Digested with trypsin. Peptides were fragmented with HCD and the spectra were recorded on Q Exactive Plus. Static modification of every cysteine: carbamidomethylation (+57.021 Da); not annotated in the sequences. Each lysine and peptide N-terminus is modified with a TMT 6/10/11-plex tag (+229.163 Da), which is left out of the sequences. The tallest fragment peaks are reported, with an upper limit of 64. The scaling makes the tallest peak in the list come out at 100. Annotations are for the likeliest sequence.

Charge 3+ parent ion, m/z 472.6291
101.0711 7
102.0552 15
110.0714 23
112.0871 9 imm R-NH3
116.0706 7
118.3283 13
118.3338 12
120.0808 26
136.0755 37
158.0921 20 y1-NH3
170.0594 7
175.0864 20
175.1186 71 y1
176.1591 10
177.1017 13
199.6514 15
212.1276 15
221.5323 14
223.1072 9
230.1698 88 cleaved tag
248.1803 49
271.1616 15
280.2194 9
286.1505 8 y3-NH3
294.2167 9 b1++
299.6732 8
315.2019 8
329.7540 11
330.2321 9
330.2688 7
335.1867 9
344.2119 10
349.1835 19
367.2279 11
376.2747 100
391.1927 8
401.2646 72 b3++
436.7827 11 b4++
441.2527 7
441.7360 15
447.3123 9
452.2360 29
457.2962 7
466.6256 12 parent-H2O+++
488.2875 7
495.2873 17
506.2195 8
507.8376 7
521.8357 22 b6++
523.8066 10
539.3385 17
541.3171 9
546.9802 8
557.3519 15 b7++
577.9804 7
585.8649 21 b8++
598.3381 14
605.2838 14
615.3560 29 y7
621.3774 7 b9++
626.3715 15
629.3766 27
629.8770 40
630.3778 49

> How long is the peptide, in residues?
It has 10 residues.

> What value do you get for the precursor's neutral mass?
Taking the proton mass 1.00728 off the m/z and then multiplying by 3 gives 1414.865 Da.

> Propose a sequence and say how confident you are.
KVDAAVAGAR
Match confidence: near certain, 99%

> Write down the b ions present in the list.
b1, b3, b4, b6, b7, b8 and b9.